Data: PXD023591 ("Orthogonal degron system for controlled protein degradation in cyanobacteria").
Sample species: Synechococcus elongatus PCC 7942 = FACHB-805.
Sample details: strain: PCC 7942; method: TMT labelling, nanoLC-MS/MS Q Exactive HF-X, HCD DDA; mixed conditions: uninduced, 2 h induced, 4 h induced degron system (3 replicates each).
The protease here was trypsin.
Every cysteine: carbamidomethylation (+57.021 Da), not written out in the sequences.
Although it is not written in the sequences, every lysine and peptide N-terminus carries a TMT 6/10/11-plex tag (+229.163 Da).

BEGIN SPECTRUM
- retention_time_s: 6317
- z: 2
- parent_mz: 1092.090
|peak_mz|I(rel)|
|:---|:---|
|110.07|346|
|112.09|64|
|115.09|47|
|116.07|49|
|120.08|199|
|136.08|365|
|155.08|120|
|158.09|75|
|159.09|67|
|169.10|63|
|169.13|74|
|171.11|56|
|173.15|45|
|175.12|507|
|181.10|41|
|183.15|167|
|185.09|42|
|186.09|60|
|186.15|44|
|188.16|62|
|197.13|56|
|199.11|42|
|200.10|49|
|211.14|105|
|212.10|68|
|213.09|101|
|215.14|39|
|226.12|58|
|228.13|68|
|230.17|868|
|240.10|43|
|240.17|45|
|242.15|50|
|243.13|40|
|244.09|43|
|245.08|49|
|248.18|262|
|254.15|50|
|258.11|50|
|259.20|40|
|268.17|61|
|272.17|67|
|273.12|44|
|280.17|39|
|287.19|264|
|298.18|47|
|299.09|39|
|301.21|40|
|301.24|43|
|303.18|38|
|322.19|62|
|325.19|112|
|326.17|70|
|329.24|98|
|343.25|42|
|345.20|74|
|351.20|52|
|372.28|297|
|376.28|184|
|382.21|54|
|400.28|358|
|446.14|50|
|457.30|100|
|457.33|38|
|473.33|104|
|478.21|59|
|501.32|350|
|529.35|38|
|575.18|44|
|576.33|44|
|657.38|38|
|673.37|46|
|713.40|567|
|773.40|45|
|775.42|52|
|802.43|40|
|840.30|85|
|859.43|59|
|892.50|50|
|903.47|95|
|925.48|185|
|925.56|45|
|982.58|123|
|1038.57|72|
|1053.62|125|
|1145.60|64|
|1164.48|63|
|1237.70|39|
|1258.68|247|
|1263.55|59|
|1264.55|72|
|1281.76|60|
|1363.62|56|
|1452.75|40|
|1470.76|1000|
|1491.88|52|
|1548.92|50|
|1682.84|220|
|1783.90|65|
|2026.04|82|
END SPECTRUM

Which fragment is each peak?
ion	m/z
y1	175.12
y4	478.21
y7	775.42
y8	903.47
y10	1145.60
y11	1258.68
y13	1470.76
y15	1682.84
y16	1783.90
b1	287.19
b2	400.28
b3	501.32
b5	713.40
b7	925.48
b8	1038.57
y1-NH3	158.09
y2-NH3	273.12
y13-H2O	1452.75
a1	259.20
a2	372.28
a3	473.33
int. LG	171.11
int. TP-H2O	181.10
int. PD-CO	185.09
int. IT-H2O	197.13
int. TP	199.11
int. QA	200.10
int. PD	213.09
int. IT	215.14
int. EQ-H2O	240.10
int. LE	243.13
int. EQ	258.11
int. PDI	326.17
Imm-R-NH3	112.09
whole tag	230.17

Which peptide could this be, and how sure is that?
- GITPDPDILEQALLGMDR	near certain

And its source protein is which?
Methyl-accepting chemotaxis sensory transducer (Synpcc7942_1015, Q31PH4), residues 71 to 88.

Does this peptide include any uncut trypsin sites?
The peptide contains none.

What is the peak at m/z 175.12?
m/z 175.12 represents y1, namely the last residue (R), charge 1+.

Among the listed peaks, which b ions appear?
b1, b2, b3, b5, b7 and b8.